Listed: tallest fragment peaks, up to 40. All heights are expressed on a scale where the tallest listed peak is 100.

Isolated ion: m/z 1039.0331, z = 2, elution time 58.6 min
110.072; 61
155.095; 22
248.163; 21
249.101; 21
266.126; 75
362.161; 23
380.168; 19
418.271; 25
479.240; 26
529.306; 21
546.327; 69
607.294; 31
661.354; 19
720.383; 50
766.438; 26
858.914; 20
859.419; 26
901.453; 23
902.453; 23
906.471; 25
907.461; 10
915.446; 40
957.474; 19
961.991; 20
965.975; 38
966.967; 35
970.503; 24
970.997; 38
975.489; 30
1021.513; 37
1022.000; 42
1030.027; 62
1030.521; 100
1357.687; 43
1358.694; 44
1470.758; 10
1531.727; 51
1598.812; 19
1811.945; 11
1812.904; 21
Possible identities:
#1 HQNVQLPREGQEDQGLTK, 99%
Molecular formula: C86H141N29O31
Monoisotopic mass: 2076.0348 Da
Precursor mass error: +8.1 ppm
Matched intensity: 84%
Source protein: Polypyrimidine tract-binding protein 1 (PTBP1, P26599)
Position in protein: 437-454
Protein's organism: Homo sapiens
Precursor neutral mass: 2076.052 Da
Residues the ladder does not order: P7-E9, G10-E12
Assignments:
- 248.163: y2
- 418.271: y4
- 546.327: y5
- 661.354: y6
- 975.489: y9
- 1357.687: y12
- 1470.758: y13
- 1598.812: y14
- 1811.945: y16
- 906.471: y16^2+
- 970.503: y17^2+
- 266.126: b2
- 380.168: b3
- 479.240: b4
- 607.294: b5
- 720.383: b6
- 1531.727: b13
- 858.914: b15^2+
- 915.446: b16^2+
- 965.975: b17^2+
- 529.306: y5-17
- 957.474: y9-18
- 961.991: y17-17^2+
- 249.101: b2-17
- 362.161: b3-18
- 1812.904: b16-17
- 1030.027: prec-18^2+
- 1030.521: prec-17^2+
- 110.072: H immonium
- 859.419: b15^2+ isotope
- 970.997: y17^2+ isotope
- 1358.694: y12 isotope

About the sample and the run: Sample origin: Homo sapiens. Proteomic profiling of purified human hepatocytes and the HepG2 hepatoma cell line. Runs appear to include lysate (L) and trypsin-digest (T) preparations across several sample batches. Conditions of this sample: method: Q Exactive, LC-MS/MS. Digest: trypsin. The experiment used HCD for fragmentation.